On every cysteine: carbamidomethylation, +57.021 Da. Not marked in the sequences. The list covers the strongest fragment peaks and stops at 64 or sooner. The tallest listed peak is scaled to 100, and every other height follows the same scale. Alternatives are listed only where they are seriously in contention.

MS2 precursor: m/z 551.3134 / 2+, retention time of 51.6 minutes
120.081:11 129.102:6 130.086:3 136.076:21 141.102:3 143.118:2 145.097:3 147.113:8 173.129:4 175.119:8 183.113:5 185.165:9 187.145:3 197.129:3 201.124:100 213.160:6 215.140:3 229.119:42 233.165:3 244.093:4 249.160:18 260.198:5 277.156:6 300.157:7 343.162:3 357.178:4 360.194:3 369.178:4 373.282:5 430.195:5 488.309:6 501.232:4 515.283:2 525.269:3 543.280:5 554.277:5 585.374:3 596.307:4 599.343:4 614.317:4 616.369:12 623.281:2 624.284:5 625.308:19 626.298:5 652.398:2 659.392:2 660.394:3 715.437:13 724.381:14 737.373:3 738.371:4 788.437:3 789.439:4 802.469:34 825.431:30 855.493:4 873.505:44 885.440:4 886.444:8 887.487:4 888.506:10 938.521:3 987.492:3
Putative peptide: DLASVQN[Deamidated]LIK
Confidence: 99%
Mods: deamidation on N7
Elemental formula: C48H84N12O17
Calculated monoisotopic mass: 1100.6077 Da
Explained intensity: 55%
Precursor neutral mass: 1100.612 Da
Residues the ladder does not order: D1-L2
Annotation: 201.124 [a2]; 873.505 [y8]; 229.119 [b2]; 802.469 [y7]; 715.437 [y6]; 616.369 [y5]; 147.113 [y1]; 300.157 [b3]; 488.309 [y4]; 129.102 [y1-H2O]; 430.195 [int(SVQN[Deamidated])]; 373.282 [y3]; 260.198 [y2]; 855.493 [y8-H2O]; 596.307 [b6-H2O]; 369.178 [b4-H2O]; 244.093 [int(QN[Deamidated])]; 614.317 [b6]; 357.178 [int(QN[Deamidated]L)]; 599.343 [y5-NH3]; 130.086 [y1-NH3]; 343.162 [int(VQN[Deamidated])]

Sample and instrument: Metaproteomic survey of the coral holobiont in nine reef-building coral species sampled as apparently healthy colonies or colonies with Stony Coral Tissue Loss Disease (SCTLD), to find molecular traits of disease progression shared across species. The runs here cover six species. Recorded for this sample: organism: Pseudodiploria clivosa; material: coral nubbin (tissue with skeleton). Enzyme: trypsin. The instrument was Orbitrap Fusion Lumos.